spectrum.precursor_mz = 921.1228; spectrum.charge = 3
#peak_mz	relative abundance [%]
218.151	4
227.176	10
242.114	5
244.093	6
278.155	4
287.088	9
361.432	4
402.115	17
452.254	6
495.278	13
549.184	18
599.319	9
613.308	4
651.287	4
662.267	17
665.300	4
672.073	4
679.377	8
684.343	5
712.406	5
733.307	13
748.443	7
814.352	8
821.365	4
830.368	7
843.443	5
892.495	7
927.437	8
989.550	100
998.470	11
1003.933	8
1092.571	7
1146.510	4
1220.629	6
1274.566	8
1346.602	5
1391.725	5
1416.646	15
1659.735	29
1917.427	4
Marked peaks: 278.16: y2 +MK, 748.44: y6, 892.50: y8 +GS, 989.55: y9 +P, 495.28: y9²⁺, 287.09: b2 +(+27.99)-EE, 402.12: b3 +D, 549.18: b4 +F, 662.27: b5 +I, 733.31: b6 +A, 1146.51: b9 +LYH, 1274.57: b10 +Q, 1416.65: b12 +AA, 1659.74: b14 +NE, 830.37: b14²⁺, 821.37: b14-H2O²⁺, 998.47: b18-H2O²⁺, 242.11: internal PGS, 244.09: internal NE, 452.25: internal PGSPI, 599.32: internal PGSPIF
Likeliest peptide: (+27.99)-EEDFIALYHQAANEIPGSPIFIMK (prob. 0.90)
Molecular formula: C127H189N29O38S; Theoretical neutral mass: 2760.3469 Da; Mass error: -0.1 ppm; Backbone bonds with an ion: 13 of 23; Order not shown by the fragments: E1-E2, L7-H9, N13-E14, G17-S18, P19-I22, M23-K24

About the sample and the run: Sample organism: Saccharomyces cerevisiae. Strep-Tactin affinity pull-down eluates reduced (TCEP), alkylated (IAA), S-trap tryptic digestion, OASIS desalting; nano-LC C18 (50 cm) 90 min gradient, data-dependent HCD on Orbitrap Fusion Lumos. Experimental condition: material: affinity pull-down eluate. Digestion: trypsin. The instrument used was Orbitrap Fusion Lumos. The software merged each recognised isotope cluster into one peak at charge 1.